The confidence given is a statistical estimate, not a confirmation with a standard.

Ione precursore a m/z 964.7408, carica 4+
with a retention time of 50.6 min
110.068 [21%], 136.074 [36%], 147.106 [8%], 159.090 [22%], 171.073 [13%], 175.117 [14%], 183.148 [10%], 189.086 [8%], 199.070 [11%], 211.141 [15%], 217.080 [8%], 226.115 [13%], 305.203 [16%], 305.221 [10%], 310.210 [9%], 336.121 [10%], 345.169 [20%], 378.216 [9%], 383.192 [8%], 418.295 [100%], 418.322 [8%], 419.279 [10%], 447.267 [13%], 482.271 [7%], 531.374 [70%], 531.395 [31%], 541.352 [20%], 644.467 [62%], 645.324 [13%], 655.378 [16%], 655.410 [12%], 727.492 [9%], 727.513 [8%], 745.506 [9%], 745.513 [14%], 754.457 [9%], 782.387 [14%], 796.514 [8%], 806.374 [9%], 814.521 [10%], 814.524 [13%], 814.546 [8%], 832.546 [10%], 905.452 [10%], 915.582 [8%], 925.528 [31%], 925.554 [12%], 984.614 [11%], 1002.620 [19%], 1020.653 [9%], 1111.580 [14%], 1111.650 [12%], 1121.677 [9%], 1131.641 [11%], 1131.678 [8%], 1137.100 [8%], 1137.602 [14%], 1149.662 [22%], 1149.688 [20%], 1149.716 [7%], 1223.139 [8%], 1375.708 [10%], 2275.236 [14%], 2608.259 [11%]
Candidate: [iTRAQ8plex]-ILLTSTSEVYGDPLVHPQPETYWGNVNPIGVR (99%)
Molecular formula: C169[13C]7H271N44[15N]O52 | Calculated monoisotopic mass: 3855.0150 Da | Error: -21.0 ppm | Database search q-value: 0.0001 | Precursor neutral mass: 3854.934 Da
Peaks accounted for: {"175.117": "y1", "541.352": "y5", "655.378": "y6", "754.457": "y7", "925.528": "y9", "1111.580": "y10", "1375.708": "y12", "1137.100": "y20(2+)", "1223.139": "y22(2+)", "2608.259": "y23", "418.295": "b1", "531.374": "b2", "644.467": "b3", "745.513": "b4", "832.546": "b5", "1149.662": "b8", "905.452": "y16-NH3(2+)", "727.492": "b4-H2O", "814.524": "b5-H2O", "915.582": "b6-H2O", "1002.620": "b7-H2O", "1131.641": "b8-H2O", "1121.677": "a8", "189.086": "int TS", "199.070": "int SE-H2O", "217.080": "int SE", "310.210": "int PLV", "336.121": "int YGD", "383.192": "int GDPL", "447.267": "int PLVH", "136.074": "immonium Y", "159.090": "immonium W", "1137.602": "y20(2+) 13C"}

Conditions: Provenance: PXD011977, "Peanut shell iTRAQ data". Sample species: Arachis hypogaea. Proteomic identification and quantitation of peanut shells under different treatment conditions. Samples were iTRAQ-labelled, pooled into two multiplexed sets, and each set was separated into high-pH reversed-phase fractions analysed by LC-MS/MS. The sample: run type: fraction series; material: shell; extract: high-pH reversed-phase peptide fraction; itraq channels: mixed treatment conditions. enzyme=trypsin. Instrument = TripleTOF 5600.